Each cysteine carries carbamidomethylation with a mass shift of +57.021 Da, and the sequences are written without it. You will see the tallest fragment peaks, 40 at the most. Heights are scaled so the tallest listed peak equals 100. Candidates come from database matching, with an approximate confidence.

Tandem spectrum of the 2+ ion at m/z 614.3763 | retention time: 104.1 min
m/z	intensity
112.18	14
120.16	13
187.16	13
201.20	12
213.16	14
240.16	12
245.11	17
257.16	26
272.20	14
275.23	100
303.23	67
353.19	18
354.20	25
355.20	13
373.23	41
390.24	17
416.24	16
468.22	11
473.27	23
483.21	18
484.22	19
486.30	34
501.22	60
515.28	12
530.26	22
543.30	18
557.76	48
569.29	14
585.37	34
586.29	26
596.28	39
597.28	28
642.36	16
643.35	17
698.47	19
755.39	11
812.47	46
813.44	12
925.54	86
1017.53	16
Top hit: [Delta:H(2)C(2)]-YLLNLVLTPR - 0.85
Modifications: an acetaldehyde adduct on the N-terminus
Mass error: -0.5 ppm
Intensity explained: 49%
Protein: Putative DNA-directed RNA polymerase beta' subunit (SPN3US_0035, G5DEC8)
Location: 389-398
Taxon: Salmonella phage
Neutral mass: 1226.738 Da
Fragment matches:
112.18	14	?
120.16	13	?
187.16	13	?
201.20	12	?
213.16	14	?
240.16	12	?
245.11	17	?
257.16	26	?
272.20	14	y2
275.23	100	a2
303.23	67	b2
353.19	18	?
354.20	25	?
355.20	13	?
373.23	41	y3
390.24	17	?
416.24	16	b3
468.22	11	y4-H2O
473.27	23	?
483.21	18	?
484.22	19	?
486.30	34	y4
501.22	60	?
515.28	12	?
530.26	22	b4
543.30	18	?
557.76	48	?
569.29	14	?
585.37	34	y5
586.29	26	?
596.28	39	?
597.28	28	?
642.36	16	?
643.35	17	b5
698.47	19	y6
755.39	11	?
812.47	46	y7
813.44	12	y7 iso1
925.54	86	y8
1017.53	16	?

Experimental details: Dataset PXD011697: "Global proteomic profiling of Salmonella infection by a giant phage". The sample was prepared from Salmonella phage SPN3US. Recorded for this sample: material: cells; medium: M9CA medium with glucose. Proteolytic enzyme: trypsin. For these measurements the instrument was Orbitrap Fusion Lumos. Fragment m/z values are accurate only to about 0.5.